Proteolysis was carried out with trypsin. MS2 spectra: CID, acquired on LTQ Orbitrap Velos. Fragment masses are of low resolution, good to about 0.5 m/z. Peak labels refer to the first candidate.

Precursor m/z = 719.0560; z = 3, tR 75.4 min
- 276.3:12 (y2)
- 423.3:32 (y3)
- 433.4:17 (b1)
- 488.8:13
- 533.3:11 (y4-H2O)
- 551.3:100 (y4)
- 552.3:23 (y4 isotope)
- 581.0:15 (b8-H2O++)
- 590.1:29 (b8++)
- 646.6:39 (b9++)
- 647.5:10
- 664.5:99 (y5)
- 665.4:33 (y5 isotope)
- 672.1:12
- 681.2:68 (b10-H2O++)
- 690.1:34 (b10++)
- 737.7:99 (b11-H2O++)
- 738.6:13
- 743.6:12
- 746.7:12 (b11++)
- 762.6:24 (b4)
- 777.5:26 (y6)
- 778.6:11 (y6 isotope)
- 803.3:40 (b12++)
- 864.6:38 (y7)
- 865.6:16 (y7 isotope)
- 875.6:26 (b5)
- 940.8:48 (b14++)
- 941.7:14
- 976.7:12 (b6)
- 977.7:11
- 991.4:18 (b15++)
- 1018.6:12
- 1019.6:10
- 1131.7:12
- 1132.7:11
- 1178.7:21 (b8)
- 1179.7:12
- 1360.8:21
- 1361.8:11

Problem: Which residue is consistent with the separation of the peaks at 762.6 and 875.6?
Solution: The distance between the peaks is 113.0, which fits the residue mass of leucine or isoleucine (L/I), 113.1.

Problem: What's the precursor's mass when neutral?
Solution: The value is 2154.146 Da, the product of (m/z − 1.00728) and 3.

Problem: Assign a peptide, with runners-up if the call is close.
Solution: [iTRAQ8plex]-QSLELTSDLSILQM[Oxidation]TR
Est. probability: 0.99

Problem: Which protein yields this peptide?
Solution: Sarcolemmal membrane-associated protein (Slmap, P0C219, Rattus norvegicus), residues 730 to 745.